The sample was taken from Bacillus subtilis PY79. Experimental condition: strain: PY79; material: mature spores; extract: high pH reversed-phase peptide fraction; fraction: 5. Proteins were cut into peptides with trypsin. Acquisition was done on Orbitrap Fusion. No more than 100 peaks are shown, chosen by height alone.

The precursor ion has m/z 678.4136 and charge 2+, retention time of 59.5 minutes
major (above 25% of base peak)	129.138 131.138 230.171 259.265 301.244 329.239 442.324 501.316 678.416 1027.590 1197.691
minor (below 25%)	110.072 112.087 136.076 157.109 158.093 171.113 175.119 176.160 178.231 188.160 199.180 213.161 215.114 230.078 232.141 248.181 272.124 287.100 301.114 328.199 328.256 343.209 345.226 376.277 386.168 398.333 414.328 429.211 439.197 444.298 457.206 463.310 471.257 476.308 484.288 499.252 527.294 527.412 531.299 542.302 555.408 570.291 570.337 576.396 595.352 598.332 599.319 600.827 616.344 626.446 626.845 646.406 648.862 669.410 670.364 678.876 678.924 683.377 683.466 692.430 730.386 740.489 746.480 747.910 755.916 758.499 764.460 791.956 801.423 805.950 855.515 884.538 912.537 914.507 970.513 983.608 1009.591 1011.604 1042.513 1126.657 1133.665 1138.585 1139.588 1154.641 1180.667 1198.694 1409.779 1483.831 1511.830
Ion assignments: imm. R-NH3 = 112.087, tag reporter = 129.138, tag reporter = 131.138, y1-H2O = 157.109, y1-NH3 = 158.093, int(IG) = 171.113, y1 = 175.119, int(VI) = 213.161, y2-NH3 = 215.114, int(GGN[+0.9840]) = 230.078, intact tag = 230.171, y2 = 232.141, int(N[+0.9840]GV) = 272.124, int(GGN[+0.9840]G) = 287.100, int(AGGN[+0.9840]) = 301.114, a1 = 301.244, y3-NH3 = 328.199, b1 = 329.239, y3 = 345.226, a2 = 414.328, b2 = 442.324, y4 = 444.298, y5-NH3 = 484.288, y5 = 501.316, a3 = 527.412, b3 = 555.408, y6-NH3 = 599.319, y6 = 616.344, b4 = 626.446, parent-H2O(2+) = 669.410, parent(2+) = 678.416, parent(2+)+i = 678.924, b5 = 683.466, y8 = 730.386, b6 = 740.489, y9 = 801.423, b7 = 855.515, a8 = 884.538, b8 = 912.537, y10 = 914.507, a9 = 983.608, b9 = 1011.604, y11 = 1027.590
Ranking:
1) [+229.1629]-VLIAGGN[+0.9840]GVIGR | secure, 99%
Modifications: a TMT 6/10/11-plex tag on the N-terminus and deamidation on N7; Explained intensity: 63%; Bonds covered: 11 of 11; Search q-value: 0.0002; From protein: Uncharacterized protein YtbQ (ytbQ, P53560); Residues: 4-15; Order taken from the database: none